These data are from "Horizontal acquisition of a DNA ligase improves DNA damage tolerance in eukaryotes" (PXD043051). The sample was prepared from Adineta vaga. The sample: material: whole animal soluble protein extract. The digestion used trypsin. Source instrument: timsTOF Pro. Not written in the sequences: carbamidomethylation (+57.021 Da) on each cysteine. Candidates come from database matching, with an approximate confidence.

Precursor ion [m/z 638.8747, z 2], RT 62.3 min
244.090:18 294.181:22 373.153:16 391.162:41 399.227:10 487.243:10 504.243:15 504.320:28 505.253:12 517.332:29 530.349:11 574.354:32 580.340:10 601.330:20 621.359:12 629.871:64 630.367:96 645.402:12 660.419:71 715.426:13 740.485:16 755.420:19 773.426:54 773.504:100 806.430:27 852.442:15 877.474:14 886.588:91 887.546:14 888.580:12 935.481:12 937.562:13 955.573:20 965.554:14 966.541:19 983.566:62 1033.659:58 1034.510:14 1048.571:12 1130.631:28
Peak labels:
m/z 773.504: y6
m/z 630.367: precursor-NH3++
m/z 886.588: y7
m/z 660.419: y5
m/z 629.871: precursor-H2O++
m/z 983.566: b8
m/z 1033.659: y8
m/z 773.426: b6
m/z 391.162: b3
m/z 574.354: y9++
m/z 517.332: y8++
m/z 1130.631: b9
m/z 504.320: y4
m/z 294.181: y2
m/z 955.573: a8
m/z 755.420: b6-H2O
m/z 966.541: b8-NH3
m/z 244.090: b2
m/z 373.153: b3-H2O
m/z 504.243: b4
m/z 965.554: b8-H2O
m/z 530.349: internal-FLLR
Best candidate: ENFLLRPIFK (prob. 0.99)
PTMs: none; Calculated mass: 1275.7339 Da; Mass error: +0.7 ppm; Explained intensity: 79%; Bond coverage: 8 of 9; Order not shown by the fragments: P7-I8